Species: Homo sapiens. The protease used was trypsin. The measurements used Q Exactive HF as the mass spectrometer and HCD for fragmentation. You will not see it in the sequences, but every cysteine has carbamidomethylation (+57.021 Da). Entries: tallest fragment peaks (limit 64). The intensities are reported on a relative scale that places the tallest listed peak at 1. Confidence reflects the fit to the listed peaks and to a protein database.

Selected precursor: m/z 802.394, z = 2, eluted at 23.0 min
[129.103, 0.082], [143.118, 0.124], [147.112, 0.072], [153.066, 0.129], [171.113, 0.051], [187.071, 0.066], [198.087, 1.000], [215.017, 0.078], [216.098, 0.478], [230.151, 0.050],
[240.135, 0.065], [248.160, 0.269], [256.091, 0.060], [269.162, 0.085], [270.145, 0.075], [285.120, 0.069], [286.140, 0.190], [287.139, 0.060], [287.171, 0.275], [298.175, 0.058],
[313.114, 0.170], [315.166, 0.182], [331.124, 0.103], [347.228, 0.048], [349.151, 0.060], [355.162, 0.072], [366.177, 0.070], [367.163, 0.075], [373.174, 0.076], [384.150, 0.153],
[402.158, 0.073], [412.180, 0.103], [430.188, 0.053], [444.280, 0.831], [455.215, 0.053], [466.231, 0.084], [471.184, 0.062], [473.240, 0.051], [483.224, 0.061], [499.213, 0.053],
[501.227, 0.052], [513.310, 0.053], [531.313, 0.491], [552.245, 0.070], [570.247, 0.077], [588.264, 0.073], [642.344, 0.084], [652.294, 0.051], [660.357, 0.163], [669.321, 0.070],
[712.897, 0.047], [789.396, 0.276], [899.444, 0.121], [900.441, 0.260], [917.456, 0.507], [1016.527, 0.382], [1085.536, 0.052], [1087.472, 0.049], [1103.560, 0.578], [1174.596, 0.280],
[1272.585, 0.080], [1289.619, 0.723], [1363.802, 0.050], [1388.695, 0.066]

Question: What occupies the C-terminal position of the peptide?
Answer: Residue: lysine (K).

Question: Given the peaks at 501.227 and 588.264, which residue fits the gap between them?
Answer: A residue mass of 87.032, that of serine (S), matches the observed gap of 87.037.

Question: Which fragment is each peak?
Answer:
y1 +K: 147.112
y2 +T: 248.160
y3 +V: 347.228
y4 +P: 444.280
y5 +S: 531.313
y6 +E: 660.357
y7 +E: 789.396
y8 +Q: 917.456
y9 +V: 1016.527
y10 +S: 1103.560
y11 +A: 1174.596
y12 +D: 1289.619
y13 +V: 1388.695
b3 +GSA: 216.098
b4 +V: 315.166
b5 +D: 430.188
b6 +A: 501.227
b7 +S: 588.264
y1-H2O: 129.103
y2-H2O: 230.151
y6-H2O: 642.344
y8-H2O: 899.444
y8-NH3: 900.441
y10-H2O: 1085.536
y12-NH3: 1272.585
b3-H2O: 198.087
b5-H2O: 412.180
b6-H2O: 483.224
b7-H2O: 570.247
b8-H2O: 669.321
a4: 287.171
int AV-CO: 143.118
int AV: 171.113
int DA: 187.071
int AVD: 286.140
int PVT: 298.175
int SAVD: 373.174

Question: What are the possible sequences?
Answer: GSAVDASVQEESPVTK (firm)

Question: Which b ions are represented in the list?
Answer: b3, b4, b5, b6 and b7.

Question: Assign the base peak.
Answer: The ion b3-H2O gives the peak at m/z 198.087; it corresponds to the first 3 residues (GSA), charge 1+ after loss of water.

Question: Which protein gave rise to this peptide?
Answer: Pericentrin (PCNT, O95613), residues 43 to 58.

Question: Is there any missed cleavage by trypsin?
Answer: No missed sites.